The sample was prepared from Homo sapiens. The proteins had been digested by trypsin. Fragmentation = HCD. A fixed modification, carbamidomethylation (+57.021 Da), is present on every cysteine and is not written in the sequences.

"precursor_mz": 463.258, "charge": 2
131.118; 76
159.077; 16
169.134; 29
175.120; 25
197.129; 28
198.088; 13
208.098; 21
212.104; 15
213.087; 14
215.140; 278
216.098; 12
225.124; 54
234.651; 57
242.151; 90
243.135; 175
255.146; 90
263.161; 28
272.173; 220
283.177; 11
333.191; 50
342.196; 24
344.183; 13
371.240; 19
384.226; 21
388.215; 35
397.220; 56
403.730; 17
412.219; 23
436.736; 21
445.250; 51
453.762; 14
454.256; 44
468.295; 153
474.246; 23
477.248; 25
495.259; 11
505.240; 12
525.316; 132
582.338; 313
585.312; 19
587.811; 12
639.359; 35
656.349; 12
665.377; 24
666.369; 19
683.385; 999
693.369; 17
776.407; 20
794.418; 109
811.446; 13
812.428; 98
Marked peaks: y1 +R at 175.120; y2 +P at 272.173; y3 +V at 371.240; y4 +P at 468.295; y4^2 at 234.651; y5 +G at 525.316; y5^2 at 263.161; y6 +G at 582.338; y7 +T at 683.385; y7^2 at 342.196; y8 +Q[Deamidated] at 812.428; b2 +LQ[Deamidated] at 243.135; b3 +T at 344.183; y2-NH3 at 255.146; y7-H2O at 665.377; y7-H2O^2 at 333.191; y8-H2O at 794.418; b2-H2O at 225.124; a2 at 215.140; p-H2O^2 at 454.256; int(TG) at 159.077; int(PV-CO) at 169.134; int(PV) at 197.129; int(TGG-H2O) at 198.088; int(GGP) at 212.104; int(TGG) at 216.098
Candidate sequences: {"LQ[Deamidated]TGGPVPR": "99%"}
Mods: deamidation on Q2; Matched intensity: 82%; Cleavages seen: 8 of 8; Source protein: MAP3K12-binding inhibitory protein 1 (MBIP, Q9NS73); Protein positions: 261-269; Protein's organism: Homo sapiens; Stretches of unproven order: none